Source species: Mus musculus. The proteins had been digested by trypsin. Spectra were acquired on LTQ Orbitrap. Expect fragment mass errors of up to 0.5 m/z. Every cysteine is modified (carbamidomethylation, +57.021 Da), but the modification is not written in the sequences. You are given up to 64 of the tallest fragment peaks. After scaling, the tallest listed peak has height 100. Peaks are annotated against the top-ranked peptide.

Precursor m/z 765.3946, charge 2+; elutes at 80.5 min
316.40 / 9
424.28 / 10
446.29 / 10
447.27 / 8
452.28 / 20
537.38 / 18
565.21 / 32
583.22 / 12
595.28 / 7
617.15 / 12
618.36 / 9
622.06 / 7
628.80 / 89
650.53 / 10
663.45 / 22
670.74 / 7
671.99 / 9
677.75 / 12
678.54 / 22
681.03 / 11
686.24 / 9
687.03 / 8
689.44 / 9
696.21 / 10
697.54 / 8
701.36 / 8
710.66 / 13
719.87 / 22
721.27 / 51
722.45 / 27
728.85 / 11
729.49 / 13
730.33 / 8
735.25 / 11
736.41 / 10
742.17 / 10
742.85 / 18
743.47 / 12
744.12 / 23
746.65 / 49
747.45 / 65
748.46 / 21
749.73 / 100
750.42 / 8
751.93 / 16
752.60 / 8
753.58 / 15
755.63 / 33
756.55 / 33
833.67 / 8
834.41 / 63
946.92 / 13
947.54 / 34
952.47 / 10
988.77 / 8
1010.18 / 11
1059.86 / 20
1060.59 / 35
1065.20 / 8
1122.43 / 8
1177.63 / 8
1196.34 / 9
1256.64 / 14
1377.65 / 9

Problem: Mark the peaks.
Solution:
316.40	y2
834.41	y6
947.54	y7
1060.59	y8
1256.64	y10
628.80	y10^2+
583.22	b6
696.21	b7
1377.65	b12
452.28	b5-H2O
565.21	b6-H2O
678.54	b7-H2O
952.47	b9-H2O

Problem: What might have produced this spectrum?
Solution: EGSPVLLNCLMYK[Label:13C(6)] (0.99)

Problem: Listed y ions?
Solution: y2, y6, y7, y8 and y10.